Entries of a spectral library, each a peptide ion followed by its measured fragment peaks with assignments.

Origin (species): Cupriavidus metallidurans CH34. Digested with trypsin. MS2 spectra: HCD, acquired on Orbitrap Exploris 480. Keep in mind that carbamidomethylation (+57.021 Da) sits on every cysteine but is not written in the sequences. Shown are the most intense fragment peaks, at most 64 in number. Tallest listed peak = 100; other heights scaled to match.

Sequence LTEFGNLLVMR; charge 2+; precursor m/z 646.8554
[136.075,100];
[145.097,93];
[949.525,89] y8;
[173.092,84];
[197.128,81] b2-H2O;
[802.459,79] y7;
[187.143,78] a2;
[866.511,72];
[1078.578,69] y9;
[175.119,65] y1;
[215.139,57] b2;
[230.113,46];
[159.092,45];
[508.298,43];
[1079.568,39];
[169.133,38];
[329.179,38];
[518.318,37] y4;
[147.113,35];
[243.134,31];
[143.118,30];
[979.586,30];
[213.087,29];
[405.225,27] y3;
[311.172,26];
[807.453,26];
[670.389,26];
[219.113,25];
[326.171,25] b3-H2O;
[1179.622,25] y10;
[198.088,23];
[201.123,23];
[204.135,23];
[433.757,23];
[317.218,23];
[142.123,22];
[431.251,22];
[1220.736,22];
[203.103,22];
[171.113,21];
[173.129,21];
[480.273,20];
[159.077,19];
[199.181,19];
[301.188,18];
[372.178,18];
[185.165,18];
[183.149,18];
[240.135,18];
[1049.580,18];
[242.151,17];
[1149.691,17];
[306.155,17] y2;
[334.188,16];
[212.103,16];
[214.120,16];
[185.092,16];
[249.123,15];
[235.118,15];
[958.540,14];
[354.165,14];
[631.395,14] y5;
[678.403,14];
[490.303,14]
How sure: very high, 99%

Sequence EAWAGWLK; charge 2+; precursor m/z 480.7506
[159.092,100] W immonium;
[574.334,39] y5;
[503.297,25] y4;
[187.086,23];
[315.145,22] int. WAG;
[173.092,22] a2;
[260.196,21] y2;
[147.113,17] y1;
[155.081,15];
[244.108,14] int. GW;
[369.155,14] b3-H2O;
[760.413,11] y6;
[183.076,10] b2-H2O;
[130.086,10] y1-NH3;
[170.060,10];
[130.065,10];
[102.055,10] a1;
[129.102,9] y1-H2O;
[372.198,6] y6-NH3(2+);
[132.081,6];
[358.199,5];
[258.124,5] int. AW;
[341.161,5];
[446.275,5] y3;
[201.087,5] b2;
[230.128,4] int. AW-CO;
[428.232,4] int. AGWL;
[473.230,4];
[242.186,3] y2-H2O;
[501.225,3] int. WAGW;
[272.176,3] int. WL-CO;
[357.192,3] int. GWL;
[400.235,2];
[456.202,2];
[216.113,2] int. GW-CO;
[497.216,2] b5-H2O;
[440.191,2] b4-H2O;
[614.309,2];
[831.452,2] y7;
[300.172,2] int. WL;
[586.307,1];
[322.681,1];
[351.146,1];
[241.097,1];
[574.454,1];
[484.192,1];
[503.394,1];
[169.075,1];
[213.101,1];
[110.060,1];
[144.082,1]
How sure: very high, 99%

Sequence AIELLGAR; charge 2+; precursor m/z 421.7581
[359.192,100];
[157.133,98] a2;
[658.388,79] y6;
[199.180,62];
[185.128,33] b2;
[529.345,33] y5;
[430.230,31];
[303.177,25] y3;
[416.261,25] y4;
[147.113,24];
[616.306,22];
[175.119,19] y1;
[159.092,18];
[262.139,15];
[213.086,15];
[129.102,13];
[227.175,12];
[215.139,12];
[314.171,11] b3;
[644.433,11];
[729.394,10];
[120.081,10];
[640.374,10] y6-H2O;
[243.133,10];
[286.149,9] y3-NH3;
[631.359,9];
[89.071,9];
[341.182,8];
[630.350,8];
[185.162,8];
[200.103,8];
[130.086,8];
[364.709,8];
[158.092,7] y1-NH3;
[141.103,6];
[102.055,6] E immonium;
[258.123,6];
[183.076,6];
[317.217,5];
[728.418,5];
[431.228,5];
[185.096,5];
[516.334,5];
[197.128,4];
[755.467,4];
[230.130,4];
[399.236,4] y4-NH3;
[130.065,3];
[356.219,3] int. IEL;
[371.197,3];
[169.097,3];
[170.060,3];
[244.131,3];
[338.208,3] int. IEL-H2O;
[136.076,3];
[275.172,3];
[186.129,3];
[272.170,3];
[377.744,3];
[430.301,3];
[208.635,3] y4(2+);
[231.097,3];
[515.331,3];
[115.087,3]
How sure: very high, 98%

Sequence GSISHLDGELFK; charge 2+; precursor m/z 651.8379
[147.113,100] y1;
[896.410,80] b9;
[294.181,75] y2;
[821.440,60] y7;
[1045.525,48] y9;
[479.753,43] y8(2+);
[1009.495,40] b10;
[708.357,40] y6;
[958.496,35] y8;
[593.328,33] y5;
[225.098,32] int. SH;
[523.269,31] y9(2+);
[240.133,28] b3-H2O;
[482.237,25] b5;
[752.358,23];
[454.242,23] a5;
[639.274,22];
[595.321,22] b6;
[407.265,20] y3;
[464.223,19] b5-H2O;
[406.160,17];
[710.347,17] b7;
[878.405,16] b9-H2O;
[415.181,15] int. LDGE;
[201.123,15] int. SI;
[246.181,14];
[338.181,14] int. ISH;
[567.323,14] a6;
[552.243,13];
[868.410,12] a9;
[436.229,12];
[276.171,12] y2-H2O;
[642.838,12] precursor-H2O(2+);
[251.150,12] int. HL;
[665.320,11];
[302.098,11] int. DGE;
[145.061,10] b2;
[453.210,10] int. SHLD;
[300.156,10] int. GEL;
[991.482,10] b10-H2O;
[197.103,9] int. SH-CO;
[277.118,8];
[767.371,8] b8;
[981.495,8] a10;
[233.165,8];
[577.314,8] b6-H2O;
[259.107,8];
[208.072,7];
[812.383,7];
[1156.568,7] b11;
[345.178,7] b4;
[1027.513,7] y9-H2O;
[327.167,7] b4-H2O;
[899.422,7];
[623.326,6] y11(2+);
[388.150,6];
[784.393,6];
[633.326,6];
[366.177,6] int. HLD;
[1157.592,6];
[147.098,6];
[562.249,5];
[173.128,5] int. SI-CO;
[357.213,5]
How sure: very high, 99%

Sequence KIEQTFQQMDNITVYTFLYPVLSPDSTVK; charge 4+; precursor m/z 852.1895
[1042.578,100] y10;
[846.455,55] y8;
[733.372,46] y7;
[646.340,44] y6;
[1081.555,24];
[875.463,23] b7;
[521.793,22] y10(2+);
[1205.636,19] y11;
[945.517,18] y9;
[357.191,17];
[244.109,17];
[874.462,16];
[747.410,15] b6;
[1003.523,15] b8;
[1080.529,15];
[787.454,14];
[1166.049,14];
[434.260,14] y4;
[1363.638,13] b11;
[738.863,13] b12(2+);
[609.339,12];
[922.465,12];
[1116.532,11] b9-H2O;
[839.432,11] b14(2+) isotope;
[659.351,11];
[830.425,11] b14-H2O(2+) isotope;
[249.123,10] int. TF;
[268.166,10];
[772.400,10];
[887.519,10];
[600.333,10] b5;
[247.107,10] int. YT-H2O;
[780.880,9] b13-NH3(2+);
[257.125,9] int. QQ;
[310.212,9] int. PVL;
[1304.651,9];
[394.173,9];
[316.128,9];
[1036.064,9];
[789.399,9] b13(2+);
[525.271,9] int. YTFL;
[838.932,9] b14(2+);
[947.497,9];
[930.995,9];
[938.438,8];
[1231.562,8] b10-H2O;
[804.396,8];
[730.367,8] b6-NH3;
[262.152,8];
[682.323,8] b11(2+);
[1476.707,8] b12;
[1073.560,8];
[265.118,8] int. YT;
[916.497,7];
[1249.599,7] b10;
[816.461,7];
[829.928,7] b14-H2O(2+);
[1074.537,7];
[703.389,7];
[833.430,7];
[790.385,7];
[1134.566,7] b9;
[306.159,7];
[333.190,7]
How sure: very high, 99%